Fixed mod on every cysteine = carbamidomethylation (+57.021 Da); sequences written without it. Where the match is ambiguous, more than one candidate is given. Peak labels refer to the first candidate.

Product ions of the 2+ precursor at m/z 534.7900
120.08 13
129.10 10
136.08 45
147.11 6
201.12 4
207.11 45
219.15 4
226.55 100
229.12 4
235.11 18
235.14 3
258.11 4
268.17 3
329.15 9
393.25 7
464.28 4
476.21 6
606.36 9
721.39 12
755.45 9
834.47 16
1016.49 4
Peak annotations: 120.08 (Imm-F), 129.10 (y(1)-H2O), 136.08 (Imm-Y), 147.11 (y(1)), 201.12 (internal-LD-CO), 207.11 (a(2)), 229.12 (internal-LD), 235.11 (b(2)), 258.11 (internal-DAA), 268.17 (y(5)++), 329.15 (internal-DAAA), 393.25 (y(3)), 464.28 (y(4)), 606.36 (y(6)), 721.39 (y(7)), 834.47 (y(8))
Best candidate: AYLDAAAFVK (very strong)
Modifications: none
Chemical formula: C51H77N11O14
Calculated mass: 1067.5651 Da
Explained intensity: 62%
Cleavages seen: 7 of 9
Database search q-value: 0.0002
Observed mass: 1067.565 Da
Residues whose order the peaks leave open: A1-Y2, F8-V9

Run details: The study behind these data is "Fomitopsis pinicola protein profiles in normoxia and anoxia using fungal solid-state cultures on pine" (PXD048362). Species sampled: Fomitopsis pinicola. Peptides were generated by digestion with trypsin. Measurements were performed with Orbitrap Exploris 480 as the instrument.